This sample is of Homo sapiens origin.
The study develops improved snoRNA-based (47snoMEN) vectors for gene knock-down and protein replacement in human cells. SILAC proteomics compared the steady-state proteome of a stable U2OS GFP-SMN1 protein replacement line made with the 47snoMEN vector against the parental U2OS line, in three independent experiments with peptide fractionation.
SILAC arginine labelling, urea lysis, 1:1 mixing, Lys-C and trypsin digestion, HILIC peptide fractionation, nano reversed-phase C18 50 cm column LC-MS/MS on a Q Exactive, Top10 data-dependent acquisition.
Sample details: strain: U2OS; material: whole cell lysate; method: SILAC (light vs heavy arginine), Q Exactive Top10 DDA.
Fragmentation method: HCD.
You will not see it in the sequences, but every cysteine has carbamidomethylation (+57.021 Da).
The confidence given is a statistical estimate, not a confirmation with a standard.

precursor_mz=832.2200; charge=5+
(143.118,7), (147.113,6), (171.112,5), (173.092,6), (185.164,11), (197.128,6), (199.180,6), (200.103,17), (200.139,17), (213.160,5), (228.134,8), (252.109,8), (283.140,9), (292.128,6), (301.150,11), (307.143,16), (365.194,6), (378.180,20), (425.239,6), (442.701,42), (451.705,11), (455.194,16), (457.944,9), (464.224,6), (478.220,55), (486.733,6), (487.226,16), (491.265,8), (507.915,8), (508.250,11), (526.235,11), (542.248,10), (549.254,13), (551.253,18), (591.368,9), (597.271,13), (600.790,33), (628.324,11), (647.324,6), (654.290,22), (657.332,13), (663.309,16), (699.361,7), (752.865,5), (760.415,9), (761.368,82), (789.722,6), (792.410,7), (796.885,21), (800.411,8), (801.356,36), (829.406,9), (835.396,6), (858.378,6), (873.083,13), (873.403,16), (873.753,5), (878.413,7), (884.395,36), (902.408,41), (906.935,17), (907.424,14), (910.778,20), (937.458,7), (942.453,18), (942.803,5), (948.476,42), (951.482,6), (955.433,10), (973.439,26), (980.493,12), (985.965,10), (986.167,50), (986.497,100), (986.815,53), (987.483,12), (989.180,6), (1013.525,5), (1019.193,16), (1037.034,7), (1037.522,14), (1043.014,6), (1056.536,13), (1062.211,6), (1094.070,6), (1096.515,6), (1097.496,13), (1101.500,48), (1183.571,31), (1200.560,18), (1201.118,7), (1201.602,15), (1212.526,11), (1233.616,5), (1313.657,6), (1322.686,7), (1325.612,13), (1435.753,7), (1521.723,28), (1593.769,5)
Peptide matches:
1. PPMEAAGFTAQVIILNHPGQISAGYAPVLDCHTAHIACK selected as M+1, very likely, 85%
2. other, long shot, 15%
Chemical formula: C184H287N51O53S3; Monoisotopic mass: 4155.0492 Da; Bond coverage: 31 of 38; Taxon: Homo sapiens
What each peak is: 986.497 y(27)³⁺ isotope, 761.368 y(13)²⁺, 986.167 y(27)³⁺, 1101.500 b(11), 948.476 y(26)³⁺, 902.408 b(9), 801.356 b(8), 884.395 b(9)-H2O, 1183.571 y(22)²⁺, 1521.723 y(13), 973.439 b(10), 654.290 b(7), 796.885 y(14)²⁺, 910.778 y(25)³⁺, 378.180 y(3), 942.453 y(17)²⁺, 1200.560 b(12), 200.103 int. AQ, 906.935 y(16)²⁺, 200.139 int. QV-CO, 307.143 y(2), 663.309 y(11)²⁺, 1019.193 y(28)³⁺, 455.194 b(4), 1097.496 y(9), 597.271 b(6), 549.254 y(9)²⁺, 873.083 y(24)³⁺, 1325.612 y(11), 1212.526 y(10), 628.324 y(5), 508.250 y(13)³⁺ isotope, 526.235 b(5), 185.164 int. VI-CO, 301.150 int. TAQ, 955.433 b(10)-H2O, 985.965 y(18)²⁺, 283.140 int. PGQ, 507.915 y(13)³⁺, 800.411 y(7), 252.109 int. NH, 491.265 y(4), 228.134 int. QV, 878.413 y(15)²⁺, 1037.034 b(20)²⁺, 699.361 y(6), 937.458 y(8), 1201.118 b(24)²⁺, 173.092 int. TA, 197.128 int. PV, 1313.657 b(13), 365.194 int. LNH, 147.113 y(1), 292.128 int. AGY, 425.239 int. PVLD, 213.160 int. VI